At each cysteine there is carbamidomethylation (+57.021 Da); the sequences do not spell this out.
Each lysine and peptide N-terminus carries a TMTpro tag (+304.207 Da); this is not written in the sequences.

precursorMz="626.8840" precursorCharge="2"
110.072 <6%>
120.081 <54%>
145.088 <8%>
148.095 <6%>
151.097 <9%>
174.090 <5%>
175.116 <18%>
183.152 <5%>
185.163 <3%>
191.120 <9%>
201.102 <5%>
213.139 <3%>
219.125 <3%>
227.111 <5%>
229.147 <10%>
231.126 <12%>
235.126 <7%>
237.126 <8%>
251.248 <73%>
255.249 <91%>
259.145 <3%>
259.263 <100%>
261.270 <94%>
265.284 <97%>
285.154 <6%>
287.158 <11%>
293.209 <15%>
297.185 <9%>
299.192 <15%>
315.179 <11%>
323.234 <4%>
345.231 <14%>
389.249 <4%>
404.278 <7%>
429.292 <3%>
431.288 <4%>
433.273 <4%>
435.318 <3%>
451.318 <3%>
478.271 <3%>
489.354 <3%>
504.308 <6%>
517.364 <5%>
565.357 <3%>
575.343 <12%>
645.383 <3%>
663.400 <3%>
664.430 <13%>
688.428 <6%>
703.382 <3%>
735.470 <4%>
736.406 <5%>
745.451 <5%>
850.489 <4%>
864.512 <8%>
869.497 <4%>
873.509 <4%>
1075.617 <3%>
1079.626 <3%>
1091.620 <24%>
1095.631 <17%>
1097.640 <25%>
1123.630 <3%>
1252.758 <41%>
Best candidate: VLFAEITR
Confidence: 90%
Elemental formula: C52[13C]7H98N12[15N]2O15
Monoisotopic mass: 1251.7512 Da
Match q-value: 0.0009
Peak assignments:
120.081: imm(F)
1252.758: p
175.116: y(1)
664.430: b(3)
864.512: b(5)
404.278: b(1)
736.406: y(6)
517.364: b(2)
735.470: b(4)
389.249: y(3)
Another precursor seems to contribute: QAALGAGLPISTPCTTVNK, 4+, precursor 627.61. Ions: y(1) 451.318, b(2) 504.308, y(2) 565.357, b(3) 575.343, b(4) 688.428, b(5) 745.451, b(7) 873.509

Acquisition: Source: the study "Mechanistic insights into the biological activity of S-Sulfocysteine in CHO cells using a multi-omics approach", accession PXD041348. Material from Cricetulus griseus was analysed. Experimental condition: run type: fraction series; strain: CHO-K1 GS; material: cells; extract: tryptic peptides, high pH reversed-phase fraction; fraction: fraction 4. Digestion protease: trypsin. Instrument of acquisition: timsTOF Pro.